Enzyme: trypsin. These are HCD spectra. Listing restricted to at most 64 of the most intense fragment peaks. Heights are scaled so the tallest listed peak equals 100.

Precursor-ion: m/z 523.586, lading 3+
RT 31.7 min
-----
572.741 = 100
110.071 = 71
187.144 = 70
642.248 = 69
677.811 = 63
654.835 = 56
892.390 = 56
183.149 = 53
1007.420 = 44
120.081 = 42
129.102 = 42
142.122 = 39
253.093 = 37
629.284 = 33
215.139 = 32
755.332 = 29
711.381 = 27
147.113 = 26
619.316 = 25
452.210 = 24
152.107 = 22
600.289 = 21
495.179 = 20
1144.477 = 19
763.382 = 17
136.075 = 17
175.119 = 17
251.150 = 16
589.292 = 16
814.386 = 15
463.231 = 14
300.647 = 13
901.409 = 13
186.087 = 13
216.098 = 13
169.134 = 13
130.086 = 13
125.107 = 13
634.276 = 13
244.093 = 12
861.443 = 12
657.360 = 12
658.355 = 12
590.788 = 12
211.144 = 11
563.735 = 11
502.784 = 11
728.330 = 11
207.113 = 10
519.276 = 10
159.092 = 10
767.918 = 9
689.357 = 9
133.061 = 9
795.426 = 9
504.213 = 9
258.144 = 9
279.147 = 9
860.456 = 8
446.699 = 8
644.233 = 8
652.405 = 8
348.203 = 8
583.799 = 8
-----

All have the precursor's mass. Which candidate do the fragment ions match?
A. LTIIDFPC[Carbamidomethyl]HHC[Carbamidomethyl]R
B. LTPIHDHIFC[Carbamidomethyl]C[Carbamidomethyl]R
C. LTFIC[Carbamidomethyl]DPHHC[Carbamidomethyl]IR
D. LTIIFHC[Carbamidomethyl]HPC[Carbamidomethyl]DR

LTPIHDHIFC[Carbamidomethyl]C[Carbamidomethyl]R, listed as B. How many b and y ions does each candidate match? 4 for A, 14 for B, 4 for C and 4 for D.

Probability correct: 99%
Matched peaks:
m/z 175.12: y1
m/z 495.18: y3
m/z 642.25: y4
m/z 755.33: y5
m/z 892.39: y6
m/z 446.70: y6++
m/z 1007.42: y7
m/z 504.21: y7++
m/z 1144.48: y8
m/z 572.74: y8++
m/z 629.28: y9++
m/z 677.81: y10++
m/z 452.21: y10+++
m/z 728.33: y11++
m/z 215.14: b2
m/z 563.74: y8-H2O++
m/z 187.14: a2
m/z 183.15: internal PI-CO
m/z 211.14: internal PI
m/z 251.15: internal IH
m/z 253.09: internal HD
m/z 348.20: internal PIH
m/z 463.23: internal PIHD
m/z 600.29: internal PIHDH
m/z 110.07: imm(H)
m/z 120.08: imm(F)